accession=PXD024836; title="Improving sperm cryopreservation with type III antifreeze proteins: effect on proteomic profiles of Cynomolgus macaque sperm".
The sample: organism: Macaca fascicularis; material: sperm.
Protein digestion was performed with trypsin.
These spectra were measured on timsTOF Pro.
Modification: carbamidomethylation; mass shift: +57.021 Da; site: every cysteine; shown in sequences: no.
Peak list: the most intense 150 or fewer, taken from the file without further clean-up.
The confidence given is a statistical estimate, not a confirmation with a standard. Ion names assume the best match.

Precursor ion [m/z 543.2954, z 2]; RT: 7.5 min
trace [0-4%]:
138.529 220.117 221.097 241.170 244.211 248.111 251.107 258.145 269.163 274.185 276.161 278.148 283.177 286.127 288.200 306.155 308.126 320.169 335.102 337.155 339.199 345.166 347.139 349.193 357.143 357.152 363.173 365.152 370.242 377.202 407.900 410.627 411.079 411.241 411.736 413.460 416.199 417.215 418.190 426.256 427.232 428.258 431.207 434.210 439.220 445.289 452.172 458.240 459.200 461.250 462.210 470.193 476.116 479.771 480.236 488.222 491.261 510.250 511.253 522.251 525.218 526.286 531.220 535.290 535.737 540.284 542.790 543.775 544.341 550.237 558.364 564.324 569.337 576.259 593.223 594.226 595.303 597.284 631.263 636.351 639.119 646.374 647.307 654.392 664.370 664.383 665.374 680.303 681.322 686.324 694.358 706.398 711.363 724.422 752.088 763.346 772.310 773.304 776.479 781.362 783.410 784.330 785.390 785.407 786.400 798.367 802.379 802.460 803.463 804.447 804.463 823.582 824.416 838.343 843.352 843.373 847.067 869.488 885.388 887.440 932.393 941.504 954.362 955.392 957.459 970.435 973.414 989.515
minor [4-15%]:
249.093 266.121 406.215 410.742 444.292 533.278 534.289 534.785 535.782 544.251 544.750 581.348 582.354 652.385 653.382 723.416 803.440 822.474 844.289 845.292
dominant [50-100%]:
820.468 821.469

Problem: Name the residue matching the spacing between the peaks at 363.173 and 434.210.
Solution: Gap: 71.037 | Match: alanine (A) | Residue mass: 71.037

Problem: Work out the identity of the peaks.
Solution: b2-H2O = 248.111, b2-NH3 = 249.093, b2 = 266.121, y2 = 288.200, int(HPA) = 306.155, b3-H2O = 345.166, b3 = 363.173, y3-NH3 = 370.242, a4 = 406.215, y8++ = 410.742, y8++ 13C = 411.241, b4-H2O = 416.199, b4 = 434.210, y4 = 444.292, b5-NH3 = 488.222, int(PAAHGV) = 533.278, p-H2O++ = 534.289, p-NH3++ = 534.785, p-NH3++ 13C = 535.290, y5-NH3 = 564.324, y5 = 581.348, y6 = 652.385, y6 13C = 653.382, b7-H2O = 681.322, y7-NH3 = 706.398, y7 = 723.416, y7 13C = 724.422, b8-NH3 = 781.362, y8-NH3 = 803.440, y8-NH3 13C = 804.447, y8 = 820.468, y8 13C = 821.469, y8 13C2 = 822.474

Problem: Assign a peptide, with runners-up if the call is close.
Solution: QHPAAHGVLR [0.99]